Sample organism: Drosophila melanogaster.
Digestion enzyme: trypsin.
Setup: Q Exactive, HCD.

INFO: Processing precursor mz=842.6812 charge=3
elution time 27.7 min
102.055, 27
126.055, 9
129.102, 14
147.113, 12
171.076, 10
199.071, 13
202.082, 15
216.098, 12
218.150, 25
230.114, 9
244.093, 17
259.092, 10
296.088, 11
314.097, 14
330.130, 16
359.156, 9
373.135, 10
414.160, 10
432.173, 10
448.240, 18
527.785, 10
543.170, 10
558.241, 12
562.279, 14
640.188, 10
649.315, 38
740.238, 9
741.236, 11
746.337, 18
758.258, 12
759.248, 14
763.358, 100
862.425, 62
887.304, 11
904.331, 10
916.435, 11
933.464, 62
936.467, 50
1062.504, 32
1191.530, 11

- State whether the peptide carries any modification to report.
  Nope.

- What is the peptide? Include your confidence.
  ESDDNNTQETSNEEAVNSNTEAK (confidence 0.99)

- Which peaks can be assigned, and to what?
  102.055: a1
129.102: y1-H2O
147.113: y1
199.071: b2-H2O
202.082: internal-SN
216.098: internal-NT
218.150: y2
230.114: internal-TQ
244.093: internal-NE
259.092: internal-EE
314.097: b3-H2O
330.130: internal-EEA
359.156: internal-TQE
373.135: internal-NEE
432.173: internal-ETSN
448.240: y4
543.170: b5-H2O
562.279: y5
649.315: y6
746.337: y7-NH3
758.258: b7-H2O
759.248: b7-NH3
763.358: y7
862.425: y8
887.304: b8-NH3
904.331: b8
916.435: y9-NH3
933.464: y9
1062.504: y10

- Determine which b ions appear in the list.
  b8.

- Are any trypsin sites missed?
  Zero missed sites.

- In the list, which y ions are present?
  y1, y2, y4, y5, y6, y7, y8, y9 and y10.